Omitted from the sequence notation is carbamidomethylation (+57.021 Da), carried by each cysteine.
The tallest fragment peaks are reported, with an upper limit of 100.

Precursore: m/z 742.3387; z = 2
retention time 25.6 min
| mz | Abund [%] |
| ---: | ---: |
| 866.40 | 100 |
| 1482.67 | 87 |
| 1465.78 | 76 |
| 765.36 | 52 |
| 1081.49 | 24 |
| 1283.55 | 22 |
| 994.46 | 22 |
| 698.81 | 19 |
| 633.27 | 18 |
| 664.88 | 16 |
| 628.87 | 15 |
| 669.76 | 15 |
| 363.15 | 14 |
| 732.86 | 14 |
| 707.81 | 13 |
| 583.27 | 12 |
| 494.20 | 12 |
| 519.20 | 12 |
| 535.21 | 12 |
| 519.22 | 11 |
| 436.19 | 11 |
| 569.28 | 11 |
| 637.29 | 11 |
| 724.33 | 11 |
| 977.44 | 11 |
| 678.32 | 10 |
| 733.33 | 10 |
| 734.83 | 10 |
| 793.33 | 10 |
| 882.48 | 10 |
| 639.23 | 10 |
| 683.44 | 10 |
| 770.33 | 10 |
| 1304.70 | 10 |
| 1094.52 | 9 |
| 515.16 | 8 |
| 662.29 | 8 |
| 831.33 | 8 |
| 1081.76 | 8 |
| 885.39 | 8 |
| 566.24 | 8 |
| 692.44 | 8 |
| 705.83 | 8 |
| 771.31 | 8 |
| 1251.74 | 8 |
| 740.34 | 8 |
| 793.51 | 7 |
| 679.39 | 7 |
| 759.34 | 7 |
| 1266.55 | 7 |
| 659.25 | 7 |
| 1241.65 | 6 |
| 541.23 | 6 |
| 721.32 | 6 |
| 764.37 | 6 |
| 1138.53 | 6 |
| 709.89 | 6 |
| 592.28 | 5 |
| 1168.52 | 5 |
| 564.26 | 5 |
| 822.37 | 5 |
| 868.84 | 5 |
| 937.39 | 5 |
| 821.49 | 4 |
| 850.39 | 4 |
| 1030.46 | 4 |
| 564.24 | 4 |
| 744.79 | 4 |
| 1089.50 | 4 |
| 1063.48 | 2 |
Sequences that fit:
- SLDSSQTSLETCR [99%]
PTMs: only the fixed ones | Elemental formula: C57H98N18O26S | Mass error: +0.5 ppm | Bonds covered: 9 of 12 | Precursor neutral mass: 1482.663 Da | Order taken from the database: L9-E10, T11-R13
Peak annotations: 436.19 -> y3, 633.27 -> y11-H2O^2, 678.32 -> y5, 698.81 -> y12^2, 733.33 -> prec-H2O^2, 765.36 -> y6, 866.40 -> y7, 977.44 -> y8-NH3, 994.46 -> y8, 1030.46 -> b10-H2O, 1063.48 -> y9-H2O, 1081.49 -> y9, 1168.52 -> y10, 1283.55 -> y11

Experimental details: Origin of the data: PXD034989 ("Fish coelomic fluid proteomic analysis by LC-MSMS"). Enzymatic digestion was performed using trypsin. Measurements were performed with timsTOF Pro as the instrument.